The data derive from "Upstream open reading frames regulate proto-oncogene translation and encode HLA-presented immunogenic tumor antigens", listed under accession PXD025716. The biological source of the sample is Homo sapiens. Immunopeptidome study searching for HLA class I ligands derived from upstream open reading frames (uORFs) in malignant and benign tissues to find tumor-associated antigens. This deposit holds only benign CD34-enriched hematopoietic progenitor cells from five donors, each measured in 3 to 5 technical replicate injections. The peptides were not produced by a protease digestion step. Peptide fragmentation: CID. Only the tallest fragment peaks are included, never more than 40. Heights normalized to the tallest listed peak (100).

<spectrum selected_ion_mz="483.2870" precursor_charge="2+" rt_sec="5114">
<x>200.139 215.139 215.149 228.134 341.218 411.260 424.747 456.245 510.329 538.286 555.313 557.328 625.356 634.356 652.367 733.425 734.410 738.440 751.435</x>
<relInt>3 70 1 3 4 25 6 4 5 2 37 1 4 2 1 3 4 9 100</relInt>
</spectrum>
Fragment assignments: 215.139 (y2) | 411.260 (y4) | 510.329 (y5) | 625.356 (y6) | 738.440 (y7) | 228.134 (b2) | 341.218 (b3) | 456.245 (b4) | 555.313 (b5) | 652.367 (b6) | 751.435 (b7) | 538.286 (b5-NH3) | 634.356 (b6-H2O) | 733.425 (b7-H2O) | 734.410 (b7-NH3) | 200.139 (a2)
Potential peptides: {"NLLDVPVPV": "99%"}
Formula: C45H76N10O13 | Calculated mass: 964.5593 Da | Matched intensity: 97% | Bonds covered: 6 of 8 | Protein match: Dynamin-1-like protein (DNM1L, O00429) | Position in protein: 624-632 | Residues the ladder does not order: N1-L2, P8-V9